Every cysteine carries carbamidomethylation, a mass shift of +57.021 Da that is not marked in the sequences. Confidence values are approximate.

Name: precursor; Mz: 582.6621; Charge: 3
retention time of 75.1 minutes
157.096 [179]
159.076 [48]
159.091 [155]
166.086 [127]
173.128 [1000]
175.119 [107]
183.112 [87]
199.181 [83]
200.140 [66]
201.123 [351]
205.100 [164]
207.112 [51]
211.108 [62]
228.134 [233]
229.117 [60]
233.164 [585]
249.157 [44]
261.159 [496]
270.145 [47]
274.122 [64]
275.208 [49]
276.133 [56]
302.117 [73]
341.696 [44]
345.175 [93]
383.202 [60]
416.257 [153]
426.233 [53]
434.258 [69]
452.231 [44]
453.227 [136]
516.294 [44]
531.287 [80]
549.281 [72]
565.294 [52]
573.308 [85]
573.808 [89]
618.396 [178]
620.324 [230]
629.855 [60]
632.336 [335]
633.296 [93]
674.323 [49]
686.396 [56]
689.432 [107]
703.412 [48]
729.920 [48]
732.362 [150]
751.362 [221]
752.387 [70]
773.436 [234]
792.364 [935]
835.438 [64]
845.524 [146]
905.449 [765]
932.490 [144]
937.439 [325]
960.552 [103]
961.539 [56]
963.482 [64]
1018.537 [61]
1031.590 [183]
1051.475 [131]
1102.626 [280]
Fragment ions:
ion	m/z
y2 +KK	275.208
y5 +PVF	618.396
y6 +A	689.432
y8 +GV	845.524
y9 +D	960.552
y10 +A	1031.590
y10++	516.294
y11 +A	1102.626
y13++ +GV	629.855
y14++ +L	686.396
y15++ +S	729.920
y16++ +S	773.436
b2 +TV	201.123
b2-H2O	183.112
b3-H2O	270.145
a2	173.128
int(GVA)	228.134
int(SSLG)	345.175
First choice: TVSSLGVAADGVAPVFKK
How sure: firm, 99%
Competing matches: nothing close
Modified residues: none
Calculated monoisotopic mass: 1744.9723 Da
Matched intensity: 32%
Bond coverage: 11 of 17
Measured neutral mass: 1744.964 Da
Probably mixed in: FLICTDVAAR (2+, m/z 583.31): y1 175.119, b2 261.159, y5 531.287, y6 632.336, y7 792.364, y8 905.449, y9 1018.537

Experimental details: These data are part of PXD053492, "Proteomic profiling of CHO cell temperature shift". Organism of origin: Cricetulus griseus. Recorded for this sample: strain: CHO-K1 (monoclonal antibody producing); material: cells; medium: SFM-II; treatment: 37 °C (no shift). The enzyme used for digestion was trypsin. How were the spectra acquired? On Orbitrap Eclipse, using HCD.